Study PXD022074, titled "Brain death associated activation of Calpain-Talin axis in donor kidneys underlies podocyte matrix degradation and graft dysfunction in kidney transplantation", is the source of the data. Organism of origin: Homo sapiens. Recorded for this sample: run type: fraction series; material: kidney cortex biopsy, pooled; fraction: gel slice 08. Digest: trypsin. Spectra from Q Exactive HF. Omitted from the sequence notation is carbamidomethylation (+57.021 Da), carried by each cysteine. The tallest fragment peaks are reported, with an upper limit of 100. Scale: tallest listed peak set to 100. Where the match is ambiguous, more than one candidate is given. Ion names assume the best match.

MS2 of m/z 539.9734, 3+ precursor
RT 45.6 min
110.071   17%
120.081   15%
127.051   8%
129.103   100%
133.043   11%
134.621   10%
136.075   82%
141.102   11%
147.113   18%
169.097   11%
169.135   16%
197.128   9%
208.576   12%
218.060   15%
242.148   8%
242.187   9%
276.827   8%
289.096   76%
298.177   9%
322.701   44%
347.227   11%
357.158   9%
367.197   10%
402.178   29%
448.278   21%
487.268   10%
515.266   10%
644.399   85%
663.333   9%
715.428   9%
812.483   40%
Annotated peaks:
* 147.113 = y1
* 347.227 = y3
* 448.278 = y4
* 644.399 = y6
* 322.701 = y6^2
* 715.428 = y7
* 812.483 = y8
* 218.060 = b2
* 289.096 = b3
* 402.178 = b4
* 515.266 = b5
* 129.103 = y1-H2O
* 242.187 = y2-H2O
* 133.043 = a1
* 487.268 = a5
* 141.102 = PA-CO internal
* 169.097 = PA internal
* 169.135 = PV-CO internal
* 197.128 = PV internal
* 242.148 = GAL internal
* 298.177 = PVT internal
* 136.075 = immonium Y
Leading candidate: CGALLKYPAPVTSLK
Estimated confidence: 0.99
Other candidates: none close
Chemical formula: C74H124N18O20S
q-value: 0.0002
Source protein: Dimethylglycine dehydrogenase, mitochondrial (DMGDH, Q9UI17)
Residues: 209-223
Taxon: Homo sapiens
Precursor neutral mass: 1616.898 Da